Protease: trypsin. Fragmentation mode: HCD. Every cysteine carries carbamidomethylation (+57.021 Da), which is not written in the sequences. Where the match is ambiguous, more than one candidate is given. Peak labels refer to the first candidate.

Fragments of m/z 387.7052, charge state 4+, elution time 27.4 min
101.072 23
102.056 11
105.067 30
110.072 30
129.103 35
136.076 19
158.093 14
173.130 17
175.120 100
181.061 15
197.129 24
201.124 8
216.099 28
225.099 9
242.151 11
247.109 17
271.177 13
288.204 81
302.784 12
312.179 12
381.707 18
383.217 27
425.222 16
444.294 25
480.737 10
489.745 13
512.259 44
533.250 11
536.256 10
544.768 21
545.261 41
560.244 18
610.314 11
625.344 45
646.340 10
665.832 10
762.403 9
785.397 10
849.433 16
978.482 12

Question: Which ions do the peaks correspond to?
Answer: 175.120 -> y1 +R; 312.179 -> y2 +H; 383.217 -> y3 +A; 512.259 -> y4 +E; 625.344 -> y5 +L; 762.403 -> y6 +H; 381.707 -> y6++; 849.433 -> y7 +S; 425.222 -> y7++; 978.482 -> y8 +E; 489.745 -> y8++; 610.314 -> y10++ +LQ; 201.124 -> b2 +LS; 158.093 -> y1-NH3; 480.737 -> y8-H2O++; 544.768 -> y9-H2O++; 545.261 -> y9-NH3++; 665.832 -> y11-NH3++; 173.130 -> a2; 216.099 -> int SQ; 225.099 -> int SH; 242.151 -> int QL; 101.072 -> imm. Q; 102.056 -> imm. E; 110.072 -> imm. H

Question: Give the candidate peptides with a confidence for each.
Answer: LSQLQESHLEAHR
P(correct): 99%

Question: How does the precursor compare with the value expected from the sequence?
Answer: A theoretical m/z of 387.7036 puts the error at +4.2 ppm.

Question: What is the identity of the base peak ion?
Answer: The identity of the m/z 175.120 peak is y1: the last residue (R), charge 1+.